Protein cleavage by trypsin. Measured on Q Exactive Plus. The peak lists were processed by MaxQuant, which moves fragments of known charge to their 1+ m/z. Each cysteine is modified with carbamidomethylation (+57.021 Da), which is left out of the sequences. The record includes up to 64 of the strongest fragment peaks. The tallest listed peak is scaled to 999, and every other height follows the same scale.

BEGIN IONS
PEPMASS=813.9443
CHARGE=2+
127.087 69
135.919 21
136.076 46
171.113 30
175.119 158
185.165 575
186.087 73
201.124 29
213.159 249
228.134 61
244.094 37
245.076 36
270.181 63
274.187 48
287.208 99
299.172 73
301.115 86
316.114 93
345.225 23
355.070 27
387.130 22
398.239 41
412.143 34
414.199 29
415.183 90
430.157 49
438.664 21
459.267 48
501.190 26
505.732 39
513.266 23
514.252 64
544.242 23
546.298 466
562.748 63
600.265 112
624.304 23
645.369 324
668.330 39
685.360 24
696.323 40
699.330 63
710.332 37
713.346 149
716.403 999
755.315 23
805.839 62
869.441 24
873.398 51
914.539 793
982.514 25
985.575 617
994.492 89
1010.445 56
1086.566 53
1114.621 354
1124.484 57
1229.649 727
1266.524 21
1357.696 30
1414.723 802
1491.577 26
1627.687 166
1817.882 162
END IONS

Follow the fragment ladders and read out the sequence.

Precursor at m/z 813.9443 and 2+, hence neutral mass 1625.874 Da.

Series: y; read from: C-terminus; start: water plus a proton (19.018):
y1 175.119: +156.101 = R
y2 274.187: +99.068 = V
y3 345.225: +71.038 = A
y4 459.267: +114.042 = N
y5 546.298: +87.031 = S
y6 645.369: +99.071 = V
y7 716.403: +71.034 = A
y9 914.539: +198.136 = possibly V + V
y10 985.575: +71.036 = A
y11 1114.621: +129.046 = E
y12 1229.649: +115.028 = D
y13 1357.696: +128.047 = Q
y14 1414.723: +57.027 = G
Taking the last y ion from MH+ leaves 212.16 = possibly L/I + V (order not shown)

b series, read from the N-terminus, starting from a proton (1.007):
b2 213.159: +212.152 = possibly L/I + V (order not shown)
b3 270.181: +57.022 = G
b4 398.239: +128.058 = Q
b5 513.266: +115.027 = D
b7 713.346: +200.080 = possibly A + E (order not shown)
b(n) 982.514: +269.168 = possibly L/I + R (order not shown)

So far the sequence reads [212.152]GQDEA[198.136]AVSNAVR, with masses in place of the unread parts.

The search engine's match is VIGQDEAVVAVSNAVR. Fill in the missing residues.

The gap of 212.152 is VI, calculated 212.152.
The gap of 198.136 is VV, calculated 198.137.
Whole peptide: calculated 1625.874 Da, measured 1625.874.

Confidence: 99%
Ions assigned:
175.119	y1 +R
274.187	y2 +V
345.225	y3 +A
459.267	y4 +N
546.298	y5 +S
645.369	y6 +V
716.403	y7 +A
914.539	y9 +VV
985.575	y10 +A
1114.621	y11 +E
1229.649	y12 +D
1357.696	y13 +Q
1414.723	y14 +G
213.159	b2 +VI
270.181	b3 +G
398.239	b4 +Q
513.266	b5 +D
713.346	b7 +EA
982.514	b10 +VVA
624.304	b6-H2O
696.323	b7-NH3
185.165	a2
171.113	int IG
186.087	int GQ
244.094	int QD
245.076	int DE
299.172	int IGQ
301.115	int GQD
316.114	int DEA
414.199	int IGQD
415.183	int DEAV
430.157	int GQDE